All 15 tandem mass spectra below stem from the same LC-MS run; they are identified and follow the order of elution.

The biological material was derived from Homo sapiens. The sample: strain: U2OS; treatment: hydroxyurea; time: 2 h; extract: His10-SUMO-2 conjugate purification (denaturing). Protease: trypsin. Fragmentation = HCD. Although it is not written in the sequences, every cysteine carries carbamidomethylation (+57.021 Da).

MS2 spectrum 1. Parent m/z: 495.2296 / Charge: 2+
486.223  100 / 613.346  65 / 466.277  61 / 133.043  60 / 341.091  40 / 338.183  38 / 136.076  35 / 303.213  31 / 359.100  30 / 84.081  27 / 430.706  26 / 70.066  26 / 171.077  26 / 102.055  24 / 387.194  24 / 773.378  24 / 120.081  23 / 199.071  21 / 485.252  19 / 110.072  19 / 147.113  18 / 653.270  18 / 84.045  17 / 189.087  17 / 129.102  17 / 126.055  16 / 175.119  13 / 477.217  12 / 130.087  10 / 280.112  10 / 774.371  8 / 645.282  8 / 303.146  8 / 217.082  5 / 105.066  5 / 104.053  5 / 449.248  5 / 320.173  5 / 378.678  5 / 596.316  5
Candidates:
* ESCFYRK, very strong, 99%
Marked peaks:
* 84.05 = imm(E-18)
* 84.08 = imm(K-17)
* 102.06 = a(1)
* 120.08 = imm(F)
* 129.10 = y(1)-18
* 130.09 = y(1)-17
* 133.04 = imm(C(cam))
* 136.08 = imm(Y)
* 147.11 = y(1)
* 189.09 = a(2)
* 199.07 = b(2)-18
* 217.08 = b(2)
* 303.21 = y(2)
* 320.17 = int. YR
* 359.10 = b(3)-18
* 378.68 = y(5)-17(2+)
* 387.19 = y(5)(2+)
* 430.71 = y(6)(2+)
* 449.25 = y(3)-17
* 466.28 = y(3)
* 486.22 = precursor-18(2+)
* 596.32 = y(4)-17
* 613.35 = y(4)
* 773.38 = y(5)

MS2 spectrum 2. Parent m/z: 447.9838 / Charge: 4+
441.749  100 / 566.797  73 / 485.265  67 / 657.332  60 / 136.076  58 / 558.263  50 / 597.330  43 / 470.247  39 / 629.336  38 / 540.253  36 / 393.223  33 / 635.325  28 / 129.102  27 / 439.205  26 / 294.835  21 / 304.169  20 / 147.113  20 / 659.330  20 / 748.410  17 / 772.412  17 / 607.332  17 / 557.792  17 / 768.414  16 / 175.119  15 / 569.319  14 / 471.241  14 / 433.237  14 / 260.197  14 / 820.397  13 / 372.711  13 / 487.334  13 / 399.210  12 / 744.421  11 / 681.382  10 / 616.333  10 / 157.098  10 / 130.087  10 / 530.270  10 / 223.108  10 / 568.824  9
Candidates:
* ERNASVYSPSGPVNRR, strong, 90%
Marked peaks:
* 136.08 = imm(Y)
* 175.12 = y(1)
* 294.84 = y(8)(3+)
* 393.22 = y(7)(2+)
* 433.24 = y(8)-17(2+)
* 441.75 = y(8)(2+)
* 485.27 = y(9)(2+)
* 530.27 = a(5)
* 540.25 = b(5)-18
* 557.79 = y(10)-18(2+)
* 558.26 = b(5)
* 566.80 = y(10)(2+)
* 607.33 = y(11)-18(2+)
* 616.33 = y(11)(2+)
* 629.34 = a(6)
* 657.33 = b(6)
* 681.38 = y(6)-17
* 768.41 = y(7)-17
* 820.40 = b(7)

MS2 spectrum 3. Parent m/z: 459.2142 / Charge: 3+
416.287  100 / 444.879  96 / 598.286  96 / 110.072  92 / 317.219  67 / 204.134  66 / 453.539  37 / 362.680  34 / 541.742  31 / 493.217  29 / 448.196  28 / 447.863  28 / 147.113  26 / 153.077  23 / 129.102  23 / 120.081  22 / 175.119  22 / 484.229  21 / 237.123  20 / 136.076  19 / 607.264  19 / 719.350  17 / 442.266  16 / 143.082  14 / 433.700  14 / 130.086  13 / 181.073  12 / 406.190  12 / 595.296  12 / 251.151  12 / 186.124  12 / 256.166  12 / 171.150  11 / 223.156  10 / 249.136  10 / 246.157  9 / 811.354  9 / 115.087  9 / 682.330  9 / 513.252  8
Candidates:
* [Carbamyl]-HLDRGFNSCAR, very strong, 99%
Marked peaks:
* 110.07 = imm(H)
* 120.08 = imm(F)
* 153.08 = a(1)
* 175.12 = y(1)
* 181.07 = b(1)
* 246.16 = y(2)
* 406.19 = y(3)
* 433.70 = b(7)-17(2+)
* 453.54 = precursor-17(3+)
* 484.23 = y(8)(2+)
* 493.22 = y(4)
* 541.74 = y(9)(2+)
* 598.29 = y(10)(2+)
* 607.26 = y(5)
* 811.35 = y(7)

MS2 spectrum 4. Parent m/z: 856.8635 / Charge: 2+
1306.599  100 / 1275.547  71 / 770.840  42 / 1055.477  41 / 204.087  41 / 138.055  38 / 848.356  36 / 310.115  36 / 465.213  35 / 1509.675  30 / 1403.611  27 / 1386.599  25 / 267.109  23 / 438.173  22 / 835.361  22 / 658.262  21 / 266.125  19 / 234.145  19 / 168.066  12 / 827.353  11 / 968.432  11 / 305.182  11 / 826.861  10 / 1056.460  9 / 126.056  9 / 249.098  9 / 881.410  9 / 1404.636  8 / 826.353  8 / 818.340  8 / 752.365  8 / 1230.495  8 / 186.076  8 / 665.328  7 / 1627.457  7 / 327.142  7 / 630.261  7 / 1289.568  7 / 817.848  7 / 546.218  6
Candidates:
* [Carbamyl]-EHQGYSSESSICASK, very strong, 99%
Marked peaks:
* 234.15 = y(2)
* 266.13 = int. HQ
* 305.18 = y(3)
* 310.12 = b(2)
* 438.17 = b(3)
* 465.21 = y(4)
* 630.26 = a(5)
* 658.26 = b(5)
* 665.33 = y(6)
* 752.37 = y(7)
* 770.84 = y(14)(2+)
* 848.36 = precursor-17(2+)
* 881.41 = y(8)
* 968.43 = y(9)
* 1055.48 = y(10)
* 1230.50 = b(11)-18
* 1275.55 = y(12)
* 1386.60 = y(13)-17
* 1403.61 = y(13)

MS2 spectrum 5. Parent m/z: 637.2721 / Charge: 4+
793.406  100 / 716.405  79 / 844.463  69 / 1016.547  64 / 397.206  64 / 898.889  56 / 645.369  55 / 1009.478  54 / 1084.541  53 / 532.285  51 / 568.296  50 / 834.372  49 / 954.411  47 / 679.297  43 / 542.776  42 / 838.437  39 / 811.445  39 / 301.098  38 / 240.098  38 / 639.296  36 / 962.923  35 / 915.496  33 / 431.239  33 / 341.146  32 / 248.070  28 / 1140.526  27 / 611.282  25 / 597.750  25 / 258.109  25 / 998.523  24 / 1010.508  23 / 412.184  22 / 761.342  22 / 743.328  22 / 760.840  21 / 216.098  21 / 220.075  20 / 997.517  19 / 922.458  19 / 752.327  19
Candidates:
* ASCSSQQEFQDHMSEPQHQQR at M+1, strong, 90%
Marked peaks:
* 216.10 = int. SQ
* 220.08 = int. SC-28
* 240.10 = int. QE-18
* 248.07 = int. SC
* 258.11 = int. QE
* 301.10 = b(3)-18
* 397.21 = y(6)(2+)
* 431.24 = y(3)
* 568.30 = y(4)
* 639.30 = y(10)(2+)
* 752.33 = y(12)-17(2+)
* 760.84 = y(12)(2+)
* 761.34 = y(12)(2+) M+1
* 793.41 = y(6)
* 834.37 = y(13)(2+)
* 898.89 = y(14)(2+)
* 922.46 = y(7)
* 954.41 = y(15)-17(2+)
* 962.92 = y(15)(2+)
* 1009.48 = y(8)
* 1140.53 = y(9)

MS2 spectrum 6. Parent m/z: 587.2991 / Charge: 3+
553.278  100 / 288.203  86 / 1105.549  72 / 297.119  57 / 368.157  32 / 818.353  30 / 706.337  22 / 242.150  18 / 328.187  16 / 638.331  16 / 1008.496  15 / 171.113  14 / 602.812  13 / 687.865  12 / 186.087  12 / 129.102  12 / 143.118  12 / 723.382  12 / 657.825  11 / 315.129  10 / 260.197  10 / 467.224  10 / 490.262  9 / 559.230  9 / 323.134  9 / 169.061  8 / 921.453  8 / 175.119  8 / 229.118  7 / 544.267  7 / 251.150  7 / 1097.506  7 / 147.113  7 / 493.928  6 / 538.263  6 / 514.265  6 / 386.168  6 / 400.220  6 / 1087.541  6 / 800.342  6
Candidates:
* EGQAVAVPSSKTDSDIR, very strong, 99%
Marked peaks:
* 143.12 = int. AV-28
* 169.06 = b(2)-18
* 171.11 = int. AV
* 175.12 = y(1)
* 186.09 = int. GQ
* 229.12 = int. DI
* 242.15 = int. AVA
* 288.20 = y(2)
* 297.12 = b(3)-18
* 315.13 = b(3)
* 368.16 = b(4)-18
* 386.17 = b(4)
* 400.22 = int. PSSK
* 467.22 = b(5)-18
* 490.26 = y(4)
* 538.26 = b(6)-18
* 544.27 = y(10)-18(2+)
* 553.28 = y(10)(2+)
* 602.81 = y(11)(2+)
* 638.33 = y(12)(2+)
* 687.87 = y(13)(2+)
* 706.34 = y(6)
* 723.38 = y(14)(2+)
* 1008.50 = y(9)
* 1087.54 = y(10)-18
* 1105.55 = y(10)

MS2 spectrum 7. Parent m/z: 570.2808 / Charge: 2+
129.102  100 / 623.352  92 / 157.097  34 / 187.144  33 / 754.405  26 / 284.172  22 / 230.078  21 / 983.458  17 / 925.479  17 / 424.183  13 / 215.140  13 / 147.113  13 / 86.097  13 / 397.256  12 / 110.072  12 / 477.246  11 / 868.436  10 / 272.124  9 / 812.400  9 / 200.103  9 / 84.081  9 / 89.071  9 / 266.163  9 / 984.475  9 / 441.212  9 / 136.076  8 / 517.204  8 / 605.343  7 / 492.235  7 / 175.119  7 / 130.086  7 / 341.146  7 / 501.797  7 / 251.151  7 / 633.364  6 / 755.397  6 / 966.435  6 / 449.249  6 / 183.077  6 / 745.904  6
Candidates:
* GVDNMPELHK, very strong, 99%
Marked peaks:
* 84.08 = imm(K-17)
* 86.10 = imm(L/I)
* 110.07 = imm(H)
* 129.10 = a(2)
* 130.09 = y(1)-17
* 147.11 = y(1)
* 157.10 = b(2)
* 230.08 = int. DN
* 251.15 = int. LH
* 266.16 = y(2)-18
* 272.12 = b(3)
* 284.17 = y(2)
* 397.26 = y(3)
* 477.25 = int. PELH
* 492.24 = y(8)(2+)
* 517.20 = b(5)
* 605.34 = y(5)-18
* 623.35 = y(5)
* 868.44 = y(7)
* 966.44 = y(8)-17
* 983.46 = y(8)

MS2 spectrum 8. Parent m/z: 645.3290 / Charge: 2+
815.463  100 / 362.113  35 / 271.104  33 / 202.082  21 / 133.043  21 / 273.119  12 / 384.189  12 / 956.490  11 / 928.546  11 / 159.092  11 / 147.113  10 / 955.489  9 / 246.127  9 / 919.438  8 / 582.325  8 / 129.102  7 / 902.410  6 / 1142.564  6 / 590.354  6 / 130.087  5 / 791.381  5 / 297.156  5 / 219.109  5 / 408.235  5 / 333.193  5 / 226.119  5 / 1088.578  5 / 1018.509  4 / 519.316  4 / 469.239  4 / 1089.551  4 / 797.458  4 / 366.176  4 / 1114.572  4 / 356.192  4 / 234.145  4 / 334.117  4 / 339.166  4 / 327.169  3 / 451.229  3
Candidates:
* SNCIPQATALSK, very strong, 99%
Marked peaks:
* 129.10 = y(1)-18
* 130.09 = y(1)-17
* 133.04 = imm(C(cam))
* 147.11 = y(1)
* 202.08 = b(2)
* 226.12 = int. PQ
* 234.15 = y(2)
* 297.16 = int. PQA
* 334.12 = a(3)
* 362.11 = b(3)
* 408.24 = y(8)(2+)
* 469.24 = int. PQATA
* 519.32 = y(5)
* 582.33 = int. PQATAL
* 590.35 = y(6)
* 797.46 = y(8)-18
* 815.46 = y(8)
* 928.55 = y(9)
* 1088.58 = y(10)

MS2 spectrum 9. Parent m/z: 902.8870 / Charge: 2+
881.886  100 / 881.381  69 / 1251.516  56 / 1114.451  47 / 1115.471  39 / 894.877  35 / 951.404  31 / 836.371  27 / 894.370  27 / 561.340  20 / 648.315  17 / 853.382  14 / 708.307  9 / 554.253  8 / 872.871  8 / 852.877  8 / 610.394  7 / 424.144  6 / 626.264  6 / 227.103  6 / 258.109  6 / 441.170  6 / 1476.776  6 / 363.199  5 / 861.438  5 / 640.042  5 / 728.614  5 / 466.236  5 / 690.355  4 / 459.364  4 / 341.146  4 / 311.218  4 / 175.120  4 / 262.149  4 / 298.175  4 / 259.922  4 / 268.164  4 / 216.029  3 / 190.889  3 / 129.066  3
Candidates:
* [Carbamyl]-GPENLHYDQGCQTSR, very strong, 99%
Marked peaks:
* 175.12 = y(1)
* 262.15 = y(2)
* 341.15 = int. PEN
* 363.20 = y(3)
* 424.14 = b(4)-17
* 441.17 = b(4)
* 554.25 = b(5)
* 626.26 = y(10)(2+)
* 708.31 = y(6)
* 836.37 = y(7)
* 852.88 = y(14)(2+)
* 853.38 = y(14)(2+) M+1
* 894.37 = precursor-17(2+)
* 894.88 = precursor-17(2+) M+1
* 951.40 = y(8)
* 1114.45 = y(9)
* 1251.52 = y(10)

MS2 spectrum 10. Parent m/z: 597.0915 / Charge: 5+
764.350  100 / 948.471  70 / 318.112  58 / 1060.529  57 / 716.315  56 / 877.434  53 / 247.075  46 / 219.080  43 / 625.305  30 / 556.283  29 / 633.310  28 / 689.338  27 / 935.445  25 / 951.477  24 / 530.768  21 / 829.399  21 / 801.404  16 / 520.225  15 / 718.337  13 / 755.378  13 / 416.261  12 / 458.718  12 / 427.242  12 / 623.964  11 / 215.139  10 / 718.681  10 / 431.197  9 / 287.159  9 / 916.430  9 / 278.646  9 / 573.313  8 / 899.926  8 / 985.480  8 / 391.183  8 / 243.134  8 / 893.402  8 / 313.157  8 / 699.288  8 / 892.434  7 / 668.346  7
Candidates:
* [Carbamyl]-RLNECISPVANEMNHLPAHSHDLQR, very strong, 99%
Marked peaks:
* 278.65 = b(4)(2+)
* 416.26 = y(3)
* 427.24 = b(3)
* 458.72 = b(7)(2+)
* 530.77 = y(9)(2+)
* 556.28 = b(4)
* 623.96 = y(16)(3+)
* 668.35 = y(5)
* 689.34 = y(18)(3+)
* 699.29 = b(5)-17
* 716.32 = b(5)
* 755.38 = y(6)
* 801.40 = a(6)
* 829.40 = b(6)
* 892.43 = y(7)
* 899.93 = y(15)(2+)
* 916.43 = b(7)
* 935.45 = y(16)(2+)
* 1060.53 = y(9)

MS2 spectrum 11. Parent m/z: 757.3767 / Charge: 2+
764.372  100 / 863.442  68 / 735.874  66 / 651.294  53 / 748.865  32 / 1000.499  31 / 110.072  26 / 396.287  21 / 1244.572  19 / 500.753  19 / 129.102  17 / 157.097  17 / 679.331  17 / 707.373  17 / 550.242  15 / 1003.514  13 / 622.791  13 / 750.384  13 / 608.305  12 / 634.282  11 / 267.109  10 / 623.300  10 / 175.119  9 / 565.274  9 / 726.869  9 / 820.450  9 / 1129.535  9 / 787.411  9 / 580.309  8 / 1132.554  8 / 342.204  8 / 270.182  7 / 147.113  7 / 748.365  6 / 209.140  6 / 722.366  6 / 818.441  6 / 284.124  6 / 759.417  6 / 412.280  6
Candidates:
* [Carbamyl]-LLDEHVLTCTNR, very strong, 99%
Marked peaks:
* 110.07 = imm(H)
* 129.10 = a(1)
* 157.10 = b(1)
* 175.12 = y(1)
* 267.11 = int. EH
* 270.18 = b(2)
* 500.75 = y(8)(2+)
* 550.24 = y(4)
* 565.27 = y(9)(2+)
* 622.79 = y(10)(2+)
* 651.29 = y(5)
* 679.33 = y(11)(2+)
* 748.37 = precursor-18(2+)
* 748.87 = precursor-17(2+)
* 750.38 = b(6)
* 764.37 = y(6)
* 863.44 = y(7)
* 1000.50 = y(8)
* 1129.54 = y(9)
* 1244.57 = y(10)

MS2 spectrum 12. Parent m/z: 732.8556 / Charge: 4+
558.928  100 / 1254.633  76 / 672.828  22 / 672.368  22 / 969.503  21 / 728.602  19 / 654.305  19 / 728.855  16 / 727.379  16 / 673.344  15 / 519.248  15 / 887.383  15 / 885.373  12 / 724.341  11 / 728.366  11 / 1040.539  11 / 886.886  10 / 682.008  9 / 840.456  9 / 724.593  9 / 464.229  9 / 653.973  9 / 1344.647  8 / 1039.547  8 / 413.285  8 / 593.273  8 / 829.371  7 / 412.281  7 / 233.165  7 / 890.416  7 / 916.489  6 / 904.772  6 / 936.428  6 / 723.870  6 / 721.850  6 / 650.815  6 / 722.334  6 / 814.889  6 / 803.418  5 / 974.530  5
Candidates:
* AQERELLEAVDARYQRDYEEMASR, strong, 90%
Marked peaks:
* 464.23 = y(4)
* 558.93 = y(13)(3+)
* 593.27 = y(5)
* 650.82 = y(21)(4+)
* 653.97 = y(16)(3+)
* 654.31 = y(16)(3+) M+1
* 682.01 = b(17)(3+)
* 727.38 = b(6)
* 728.60 = precursor-17(4+)
* 728.86 = precursor-17(4+) M+1
* 829.37 = y(13)-17(2+)
* 840.46 = b(7)
* 885.37 = y(7)
* 886.89 = y(14)-17(2+)
* 887.38 = y(14)-17(2+) M+1
* 936.43 = y(15)-17(2+)
* 969.50 = b(8)
* 1040.54 = b(9)
* 1254.63 = b(11)

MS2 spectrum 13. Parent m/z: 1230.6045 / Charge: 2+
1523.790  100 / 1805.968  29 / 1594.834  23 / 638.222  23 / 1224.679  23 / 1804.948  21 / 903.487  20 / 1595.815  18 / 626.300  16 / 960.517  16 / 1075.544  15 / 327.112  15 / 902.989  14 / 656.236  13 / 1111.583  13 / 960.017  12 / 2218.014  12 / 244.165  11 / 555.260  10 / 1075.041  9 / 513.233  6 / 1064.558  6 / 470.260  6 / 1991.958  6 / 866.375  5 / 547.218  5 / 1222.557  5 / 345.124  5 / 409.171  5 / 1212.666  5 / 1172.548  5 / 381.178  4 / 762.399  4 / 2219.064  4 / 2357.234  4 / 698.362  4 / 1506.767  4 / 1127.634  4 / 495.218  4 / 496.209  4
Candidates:
* [Gln->pyro-Glu]-QEAPSCPLAPSDLGLSRPMPEPK, very strong, 99%
Marked peaks:
* 244.17 = y(2)
* 327.11 = int. PSC-18
* 345.12 = int. PSC
* 381.18 = a(4)
* 409.17 = b(4)
* 470.26 = y(4)
* 496.21 = b(5)
* 555.26 = int. PSCPL
* 626.30 = int. PSCPLA
* 638.22 = b(6)-18
* 656.24 = b(6)
* 698.36 = y(6)
* 762.40 = y(14)(2+)
* 866.38 = b(8)
* 902.99 = y(17)(2+)
* 903.49 = y(17)(2+) M+1
* 1075.04 = y(20)(2+)
* 1075.54 = y(20)(2+) M+1
* 1111.58 = y(10)
* 1224.68 = y(11)
* 1506.77 = y(14)-17
* 1523.79 = y(14)
* 1594.83 = y(15)
* 1804.95 = y(17)

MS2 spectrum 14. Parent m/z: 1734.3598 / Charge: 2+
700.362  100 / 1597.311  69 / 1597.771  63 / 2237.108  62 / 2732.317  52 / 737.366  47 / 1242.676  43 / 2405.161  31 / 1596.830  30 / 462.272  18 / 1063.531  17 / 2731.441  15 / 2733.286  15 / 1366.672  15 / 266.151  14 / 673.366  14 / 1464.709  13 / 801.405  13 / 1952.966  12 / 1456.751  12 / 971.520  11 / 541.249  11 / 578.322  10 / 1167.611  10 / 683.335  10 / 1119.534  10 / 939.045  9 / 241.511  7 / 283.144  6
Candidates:
* GAM[Oxidation]PPAPVPAGTPAPPGPATMMPDGTLGLTPPTTER, strong, 90%
Marked peaks:
* 266.15 = int. PPA
* 462.27 = int. PPAPV
* 541.25 = b(6)
* 673.37 = b(8)-64
* 683.34 = y(6)-17
* 700.36 = y(6)
* 737.37 = b(8)
* 801.41 = y(7)
* 971.52 = y(9)
* 1063.53 = b(12)
* 1242.68 = y(12)
* 1464.71 = b(17)-18
* 1596.83 = y(33)(2+)
* 2237.11 = y(22)
* 2405.16 = y(24)

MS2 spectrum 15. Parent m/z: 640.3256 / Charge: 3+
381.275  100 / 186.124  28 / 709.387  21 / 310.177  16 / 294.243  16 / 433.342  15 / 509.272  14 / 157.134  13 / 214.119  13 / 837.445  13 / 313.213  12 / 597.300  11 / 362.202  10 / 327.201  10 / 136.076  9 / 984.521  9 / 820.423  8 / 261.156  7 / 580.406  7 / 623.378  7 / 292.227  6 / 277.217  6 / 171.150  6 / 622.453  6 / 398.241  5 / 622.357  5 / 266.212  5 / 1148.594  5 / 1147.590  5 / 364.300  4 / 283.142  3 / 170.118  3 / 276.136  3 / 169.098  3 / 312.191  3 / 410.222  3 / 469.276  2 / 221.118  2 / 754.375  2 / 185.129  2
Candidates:
* NVLAASSEYFQSLFTNK, very strong, 99%
Marked peaks:
* 136.08 = imm(Y)
* 157.13 = int. LA-28
* 185.13 = int. LA
* 186.12 = a(2)
* 214.12 = b(2)
* 261.16 = y(2)
* 276.14 = int. FQ
* 310.18 = b(3)-17
* 327.20 = b(3)
* 362.20 = y(3)
* 398.24 = b(4)
* 410.22 = y(7)-18(2+)
* 469.28 = b(5)
* 509.27 = y(4)
* 622.36 = y(5)
* 709.39 = y(6)
* 754.38 = b(8)-18
* 820.42 = y(7)-17
* 837.45 = y(7)
* 984.52 = y(8)
* 1147.59 = y(9)
* 1148.59 = y(9) M+1